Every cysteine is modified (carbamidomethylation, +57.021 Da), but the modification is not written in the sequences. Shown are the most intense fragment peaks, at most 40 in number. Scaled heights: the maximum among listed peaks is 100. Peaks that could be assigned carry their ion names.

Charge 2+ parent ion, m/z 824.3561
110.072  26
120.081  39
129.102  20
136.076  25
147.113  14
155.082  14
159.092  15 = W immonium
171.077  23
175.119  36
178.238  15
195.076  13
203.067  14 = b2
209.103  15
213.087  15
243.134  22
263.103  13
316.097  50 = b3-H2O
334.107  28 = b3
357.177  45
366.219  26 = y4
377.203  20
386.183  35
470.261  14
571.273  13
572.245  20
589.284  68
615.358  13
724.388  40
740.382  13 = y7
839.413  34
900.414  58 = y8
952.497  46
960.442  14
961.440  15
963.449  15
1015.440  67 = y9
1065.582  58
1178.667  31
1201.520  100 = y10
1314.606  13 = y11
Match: DSMIWDCTCIGAGR[Label:13C(6)]
Match confidence: 0.99
Calculated monoisotopic mass: 1646.6947 Da
Precursor mass error: +1.8 ppm
Bonds covered: 7 of 13
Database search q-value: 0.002
Organism: Homo sapiens
Residues the ladder does not order: D1-S2, T8-I10, G11-R14

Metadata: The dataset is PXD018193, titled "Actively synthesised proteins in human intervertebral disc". Material from Homo sapiens was analysed. Conditions of this sample: material: nucleus pulposus; clinical group: adolescent idiopathic scoliosis (young, non-degenerated); treatment: ex vivo explant culture with heavy arginine and lysine in hypoxia (1% oxygen); time: 7 days; medium: arginine- and lysine-free alpha-MEM with 10% dialysed FBS, Arg6 and Lys4. The protease here was trypsin. Acquisition: HCD on Orbitrap Fusion Lumos.